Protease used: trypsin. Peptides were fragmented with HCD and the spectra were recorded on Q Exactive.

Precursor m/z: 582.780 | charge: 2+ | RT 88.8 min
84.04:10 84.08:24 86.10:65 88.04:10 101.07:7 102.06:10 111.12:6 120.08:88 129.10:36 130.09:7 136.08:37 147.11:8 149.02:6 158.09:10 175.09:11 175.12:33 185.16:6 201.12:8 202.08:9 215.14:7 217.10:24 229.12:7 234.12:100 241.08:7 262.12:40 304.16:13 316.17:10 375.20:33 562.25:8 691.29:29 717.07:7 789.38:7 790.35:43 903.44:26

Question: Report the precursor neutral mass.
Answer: Result 1163.545 Da; calc: (m/z − 1.00728) × 2.

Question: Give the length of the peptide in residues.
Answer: It contains 9 residues.

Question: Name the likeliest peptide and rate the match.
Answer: {"NFLVEEEQ[Deamidated]R": "high"}

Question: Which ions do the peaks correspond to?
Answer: 234.12 is a2, 120.08 is imm. F, 86.10 is imm. L/I, 790.35 is y6, 262.12 is b2, 375.20 is b3, 175.12 is y1, 691.29 is y5, 903.44 is y7, 304.16 is y2, 158.09 is y1-NH3, 102.06 is imm. E, 84.04 is imm. E-H2O, 562.25 is y4, 201.12 is internal VE-CO, 229.12 is internal VE

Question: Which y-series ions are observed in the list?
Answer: y1, y2, y4, y5, y6 and y7.